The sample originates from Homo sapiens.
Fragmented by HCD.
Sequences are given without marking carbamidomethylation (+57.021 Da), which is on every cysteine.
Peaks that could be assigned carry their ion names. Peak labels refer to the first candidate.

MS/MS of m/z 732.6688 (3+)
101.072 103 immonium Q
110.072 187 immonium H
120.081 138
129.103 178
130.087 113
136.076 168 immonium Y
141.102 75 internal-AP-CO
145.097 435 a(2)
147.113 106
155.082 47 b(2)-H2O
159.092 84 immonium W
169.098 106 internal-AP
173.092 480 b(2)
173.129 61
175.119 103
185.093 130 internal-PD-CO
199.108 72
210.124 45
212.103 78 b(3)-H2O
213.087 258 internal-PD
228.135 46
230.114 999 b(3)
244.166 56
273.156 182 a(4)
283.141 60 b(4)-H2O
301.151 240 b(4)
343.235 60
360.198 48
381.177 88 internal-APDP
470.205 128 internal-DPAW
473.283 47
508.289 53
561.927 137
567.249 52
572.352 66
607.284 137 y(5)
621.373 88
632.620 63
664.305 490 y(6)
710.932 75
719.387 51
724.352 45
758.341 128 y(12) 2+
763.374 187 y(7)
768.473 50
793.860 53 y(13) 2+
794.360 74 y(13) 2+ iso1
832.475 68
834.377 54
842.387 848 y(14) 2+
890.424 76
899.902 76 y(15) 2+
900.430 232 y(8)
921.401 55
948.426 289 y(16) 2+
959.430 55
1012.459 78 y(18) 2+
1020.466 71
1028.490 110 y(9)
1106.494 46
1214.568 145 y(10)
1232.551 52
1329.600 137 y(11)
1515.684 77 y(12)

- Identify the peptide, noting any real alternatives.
  TAGAPDPAWDWQHVGPGYRD
Probability correct: 99%
Runners-up: none close

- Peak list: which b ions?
  b2, b3 and b4.

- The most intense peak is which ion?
  The peak at m/z 230.114 is the ion b(3), which here means the first 3 residues (TAG), charge 1+.